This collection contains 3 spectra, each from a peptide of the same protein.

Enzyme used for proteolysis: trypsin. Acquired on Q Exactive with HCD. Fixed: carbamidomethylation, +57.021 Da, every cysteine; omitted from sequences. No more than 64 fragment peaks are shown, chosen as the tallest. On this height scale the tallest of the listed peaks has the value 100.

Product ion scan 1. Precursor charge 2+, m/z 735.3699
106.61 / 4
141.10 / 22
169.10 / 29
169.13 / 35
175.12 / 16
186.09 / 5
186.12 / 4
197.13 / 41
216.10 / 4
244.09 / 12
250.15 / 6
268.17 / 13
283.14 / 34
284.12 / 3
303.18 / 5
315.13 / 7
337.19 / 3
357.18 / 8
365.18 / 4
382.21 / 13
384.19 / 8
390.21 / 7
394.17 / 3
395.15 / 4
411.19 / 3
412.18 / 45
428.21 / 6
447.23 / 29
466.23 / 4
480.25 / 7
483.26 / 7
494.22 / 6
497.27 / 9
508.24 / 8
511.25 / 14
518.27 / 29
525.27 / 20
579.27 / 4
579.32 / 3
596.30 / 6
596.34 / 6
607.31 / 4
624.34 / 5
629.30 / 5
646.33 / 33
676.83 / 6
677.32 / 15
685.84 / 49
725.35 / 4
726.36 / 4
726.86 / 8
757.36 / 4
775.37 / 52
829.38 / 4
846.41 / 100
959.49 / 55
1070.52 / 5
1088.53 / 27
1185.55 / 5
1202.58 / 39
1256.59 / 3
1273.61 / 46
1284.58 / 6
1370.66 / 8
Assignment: VPANELAEQAGSQR
P(correct): 99%
Labelled peaks:
106.61 / 4 ?
141.10 / 22 internal PA-CO
169.10 / 29 internal PA
169.13 / 35 a2
175.12 / 16 y1
186.09 / 5 internal AN
186.12 / 4 ?
197.13 / 41 b2
216.10 / 4 internal SQ
244.09 / 12 internal NE
250.15 / 6 b3-H2O
268.17 / 13 b3
283.14 / 34 internal PAN
284.12 / 3 ?
303.18 / 5 y2
315.13 / 7 internal ANE
337.19 / 3 ?
357.18 / 8 internal NEL
365.18 / 4 b4-NH3
382.21 / 13 b4
384.19 / 8 ?
390.21 / 7 y3
394.17 / 3 ?
395.15 / 4 ?
411.19 / 3 ?
412.18 / 45 internal PANE
428.21 / 6 internal ANEL
447.23 / 29 y4
466.23 / 4 ?
480.25 / 7 y9^2
483.26 / 7 a5
494.22 / 6 b5-NH3
497.27 / 9 ?
508.24 / 8 ?
511.25 / 14 b5
518.27 / 29 y5
525.27 / 20 internal PANEL
579.27 / 4 ?
579.32 / 3 ?
596.30 / 6 internal PANELA
596.34 / 6 a6
607.31 / 4 b6-NH3
624.34 / 5 b6
629.30 / 5 y6-NH3
646.33 / 33 y6
676.83 / 6 y13-H2O^2
677.32 / 15 y13-NH3^2
685.84 / 49 y13^2
725.35 / 4 ?
726.36 / 4 p-H2O^2
726.86 / 8 p-NH3^2
757.36 / 4 y7-H2O
775.37 / 52 y7
829.38 / 4 y8-NH3
846.41 / 100 y8
959.49 / 55 y9
1070.52 / 5 y10-H2O
1088.53 / 27 y10
1185.55 / 5 y11-NH3
1202.58 / 39 y11
1256.59 / 3 y12-NH3
1273.61 / 46 y12
1284.58 / 6 ?
1370.66 / 8 y13

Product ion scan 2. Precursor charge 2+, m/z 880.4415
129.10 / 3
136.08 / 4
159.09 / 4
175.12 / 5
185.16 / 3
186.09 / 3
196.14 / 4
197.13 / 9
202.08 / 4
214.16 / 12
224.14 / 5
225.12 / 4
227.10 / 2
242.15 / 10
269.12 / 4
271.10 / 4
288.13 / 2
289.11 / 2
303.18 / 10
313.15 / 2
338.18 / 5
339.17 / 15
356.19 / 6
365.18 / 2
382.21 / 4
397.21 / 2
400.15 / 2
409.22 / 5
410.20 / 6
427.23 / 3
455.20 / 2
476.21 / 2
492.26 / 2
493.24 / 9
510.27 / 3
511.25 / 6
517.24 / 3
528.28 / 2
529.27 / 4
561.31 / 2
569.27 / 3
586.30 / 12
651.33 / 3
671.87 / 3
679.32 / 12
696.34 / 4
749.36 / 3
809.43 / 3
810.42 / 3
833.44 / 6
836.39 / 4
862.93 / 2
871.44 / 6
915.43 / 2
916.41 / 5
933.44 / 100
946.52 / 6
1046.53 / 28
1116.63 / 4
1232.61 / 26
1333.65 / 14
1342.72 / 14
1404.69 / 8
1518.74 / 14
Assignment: QLNATWLPSYGPEQR
P(correct): 99%
Labelled peaks:
129.10 / 3 ?
136.08 / 4 immonium Y
159.09 / 4 immonium W
175.12 / 5 y1
185.16 / 3 ?
186.09 / 3 internal NA
196.14 / 4 ?
197.13 / 9 ?
202.08 / 4 ?
214.16 / 12 a2
224.14 / 5 b2-H2O
225.12 / 4 b2-NH3
227.10 / 2 internal PE
242.15 / 10 b2
269.12 / 4 ?
271.10 / 4 ?
288.13 / 2 internal TW
289.11 / 2 ?
303.18 / 10 y2
313.15 / 2 ?
338.18 / 5 b3-H2O
339.17 / 15 b3-NH3
356.19 / 6 b3
365.18 / 2 ?
382.21 / 4 ?
397.21 / 2 ?
400.15 / 2 ?
409.22 / 5 b4-H2O
410.20 / 6 b4-NH3
427.23 / 3 b4
455.20 / 2 ?
476.21 / 2 ?
492.26 / 2 ?
493.24 / 9 ?
510.27 / 3 b5-H2O
511.25 / 6 b5-NH3
517.24 / 3 ?
528.28 / 2 b5
529.27 / 4 y4
561.31 / 2 ?
569.27 / 3 y5-NH3
586.30 / 12 y5
651.33 / 3 ?
671.87 / 3 ?
679.32 / 12 ?
696.34 / 4 b6-H2O
749.36 / 3 y6
809.43 / 3 b7-H2O
810.42 / 3 ?
833.44 / 6 ?
836.39 / 4 y7
862.93 / 2 ?
871.44 / 6 p-H2O^2
915.43 / 2 y8-H2O
916.41 / 5 y8-NH3
933.44 / 100 y8
946.52 / 6 ?
1046.53 / 28 y9
1116.63 / 4 ?
1232.61 / 26 y10
1333.65 / 14 y11
1342.72 / 14 ?
1404.69 / 8 y12
1518.74 / 14 y13

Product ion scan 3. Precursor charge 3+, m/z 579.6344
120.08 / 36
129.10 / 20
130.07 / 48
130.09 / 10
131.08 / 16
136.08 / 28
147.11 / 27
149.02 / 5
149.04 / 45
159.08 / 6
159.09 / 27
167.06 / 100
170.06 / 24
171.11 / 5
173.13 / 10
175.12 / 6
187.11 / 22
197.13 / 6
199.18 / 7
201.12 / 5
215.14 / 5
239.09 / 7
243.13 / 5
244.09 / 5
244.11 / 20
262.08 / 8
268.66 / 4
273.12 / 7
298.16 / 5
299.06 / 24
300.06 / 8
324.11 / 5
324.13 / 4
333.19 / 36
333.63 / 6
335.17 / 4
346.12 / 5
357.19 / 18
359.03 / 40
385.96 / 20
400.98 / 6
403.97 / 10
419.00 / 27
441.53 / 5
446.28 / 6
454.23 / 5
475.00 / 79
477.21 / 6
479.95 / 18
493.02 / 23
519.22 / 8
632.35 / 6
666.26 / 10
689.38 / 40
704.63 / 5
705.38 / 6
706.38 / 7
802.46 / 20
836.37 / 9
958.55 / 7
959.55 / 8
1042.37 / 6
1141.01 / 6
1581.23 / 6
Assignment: SANM[Oxidation]VM[Oxidation]LGVIGWLWK
P(correct): 99%
Labelled peaks:
120.08 / 36 ?
129.10 / 20 y1-H2O
130.07 / 48 ?
130.09 / 10 y1-NH3
131.08 / 16 a2
136.08 / 28 ?
147.11 / 27 y1
149.02 / 5 ?
149.04 / 45 ?
159.08 / 6 b2
159.09 / 27 immonium W
167.06 / 100 ?
170.06 / 24 ?
171.11 / 5 ?
173.13 / 10 ?
175.12 / 6 ?
187.11 / 22 ?
197.13 / 6 ?
199.18 / 7 ?
201.12 / 5 ?
215.14 / 5 ?
239.09 / 7 ?
243.13 / 5 ?
244.09 / 5 ?
244.11 / 20 ?
262.08 / 8 ?
268.66 / 4 ?
273.12 / 7 b3
298.16 / 5 ?
299.06 / 24 ?
300.06 / 8 ?
324.11 / 5 ?
324.13 / 4 ?
333.19 / 36 y2
333.63 / 6 ?
335.17 / 4 ?
346.12 / 5 ?
357.19 / 18 internal IGW
359.03 / 40 ?
385.96 / 20 ?
400.98 / 6 ?
403.97 / 10 ?
419.00 / 27 ?
441.53 / 5 ?
446.28 / 6 y3
454.23 / 5 ?
475.00 / 79 ?
477.21 / 6 ?
479.95 / 18 ?
493.02 / 23 ?
519.22 / 8 b5
632.35 / 6 y4
666.26 / 10 b6
689.38 / 40 y5
704.63 / 5 ?
705.38 / 6 ?
706.38 / 7 ?
802.46 / 20 y6
836.37 / 9 b8
958.55 / 7 y8
959.55 / 8 y8+i
1042.37 / 6 ?
1141.01 / 6 ?
1581.23 / 6 ?

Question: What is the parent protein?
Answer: Ketoisovalerate oxidoreductase subunit VorA (VOR) (2-oxoisovalerate oxidoreductase alpha chain) (2-oxoisovalerateferredoxin reductase subunit alpha) (COPRO5265_0787, B5Y8N7, Coprothermobacter proteolyticus).

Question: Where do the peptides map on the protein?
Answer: QLNATWLPSYGPEQR (30-44), VPANELAEQAGSQR (112-125), SANMVMLGVIGWLWK (126-140).

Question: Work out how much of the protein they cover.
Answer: Residue count: 44 covered of 182 total (24%).